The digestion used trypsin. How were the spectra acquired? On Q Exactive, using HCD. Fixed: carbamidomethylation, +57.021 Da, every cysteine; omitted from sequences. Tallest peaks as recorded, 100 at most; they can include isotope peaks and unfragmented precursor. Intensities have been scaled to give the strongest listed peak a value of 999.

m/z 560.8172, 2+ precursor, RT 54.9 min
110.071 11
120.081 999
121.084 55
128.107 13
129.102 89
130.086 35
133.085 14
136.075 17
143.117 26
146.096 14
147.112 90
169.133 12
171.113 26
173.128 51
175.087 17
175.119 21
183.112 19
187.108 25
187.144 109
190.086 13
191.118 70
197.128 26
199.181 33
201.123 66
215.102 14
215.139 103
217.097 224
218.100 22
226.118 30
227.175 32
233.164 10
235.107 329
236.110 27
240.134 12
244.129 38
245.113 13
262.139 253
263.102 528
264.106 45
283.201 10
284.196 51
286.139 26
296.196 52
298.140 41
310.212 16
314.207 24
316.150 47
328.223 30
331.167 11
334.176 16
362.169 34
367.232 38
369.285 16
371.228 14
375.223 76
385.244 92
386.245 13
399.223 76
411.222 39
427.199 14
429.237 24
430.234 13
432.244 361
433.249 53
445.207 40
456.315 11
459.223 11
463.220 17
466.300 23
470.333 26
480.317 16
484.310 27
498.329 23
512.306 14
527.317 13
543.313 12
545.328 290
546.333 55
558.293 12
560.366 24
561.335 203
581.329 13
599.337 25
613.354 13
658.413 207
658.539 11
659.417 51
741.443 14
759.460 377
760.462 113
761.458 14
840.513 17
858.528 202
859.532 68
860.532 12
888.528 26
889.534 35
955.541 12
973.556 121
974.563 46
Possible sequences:
#1 FDVTLLGIDK (very high, 99%)
Formula: C52H85N11O16; Theoretical neutral mass: 1119.6176 Da; Error: +2.0 ppm; Intensity explained: 83%; Cleavages seen: 9 of 9; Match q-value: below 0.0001
Fragment matches: 120.081 immonium F, 121.084 immonium F isotope, 129.102 y(1)-H2O+, 130.086 y(1)-NH3+, 143.117 int. LG-CO, 147.112 y(1)+, 171.113 int. LG, 173.128 int. VT-CO, 183.112 int. VT-H2O, 187.108 int. DV-CO, 187.144 int. TL-CO, 197.128 int. TL-H2O, 199.181 int. LL-CO, 201.123 int. VT, 215.102 int. DV, 215.139 int. TL, 227.175 int. LL, 235.107 a(2)+, 236.110 a(2)+ isotope, 244.129 y(2)-H2O+, 245.113 y(2)-NH3+, 262.139 y(2)+, 263.102 b(2)+, 264.106 b(2)+ isotope, 284.196 int. LLG, 286.139 int. GID, 296.196 int. VTL-H2O, 298.140 int. DVT-H2O, 310.212 int. TLL-H2O, 314.207 int. VTL, 316.150 int. DVT, 328.223 int. TLL, 334.176 a(3)+, 362.169 b(3)+, 371.228 y(7)-H2O++, 375.223 y(3)+, 385.244 int. TLLG, 386.245 int. TLLG isotope, 399.223 int. LGID, 429.237 int. DVTL, 432.244 y(4)+, 433.249 y(4)+ isotope, 445.207 b(4)-H2O+, 463.220 b(4)+, 527.317 y(5)-H2O+, 545.328 y(5)+, 546.333 y(5)+ isotope, 558.293 b(5)-H2O+, 658.413 y(6)+, 659.417 y(6)+ isotope, 741.443 y(7)-H2O+, 759.460 y(7)+, 760.462 y(7)+ isotope, 840.513 y(8)-H2O+, 858.528 y(8)+, 859.532 y(8)+ isotope, 860.532 y(8)+ 2nd isotope, 955.541 y(9)-H2O+, 973.556 y(9)+, 974.563 y(9)+ isotope